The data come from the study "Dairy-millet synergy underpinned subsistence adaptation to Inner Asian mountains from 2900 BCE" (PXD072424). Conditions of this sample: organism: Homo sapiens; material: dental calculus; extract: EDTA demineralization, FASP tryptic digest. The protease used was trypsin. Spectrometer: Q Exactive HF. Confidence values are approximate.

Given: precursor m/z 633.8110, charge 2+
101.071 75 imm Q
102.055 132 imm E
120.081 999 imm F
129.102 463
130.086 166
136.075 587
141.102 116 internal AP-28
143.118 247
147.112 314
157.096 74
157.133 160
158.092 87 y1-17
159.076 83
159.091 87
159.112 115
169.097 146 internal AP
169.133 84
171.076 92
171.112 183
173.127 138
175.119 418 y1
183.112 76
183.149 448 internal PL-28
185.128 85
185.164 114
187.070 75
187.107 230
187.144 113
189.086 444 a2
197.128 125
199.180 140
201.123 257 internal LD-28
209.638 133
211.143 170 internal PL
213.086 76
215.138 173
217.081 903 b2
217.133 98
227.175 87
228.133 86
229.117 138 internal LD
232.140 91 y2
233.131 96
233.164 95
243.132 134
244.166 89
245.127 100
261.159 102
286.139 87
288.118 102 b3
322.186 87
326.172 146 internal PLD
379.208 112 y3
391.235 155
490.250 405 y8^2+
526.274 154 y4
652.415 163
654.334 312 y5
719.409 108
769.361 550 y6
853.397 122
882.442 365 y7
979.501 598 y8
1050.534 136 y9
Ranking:
- SEAPLDQFFGR (confidence 0.99)
Elemental formula: C57H83N15O18
Theoretical neutral mass: 1265.6041 Da
Order not fixed by the main ion series: S1-E2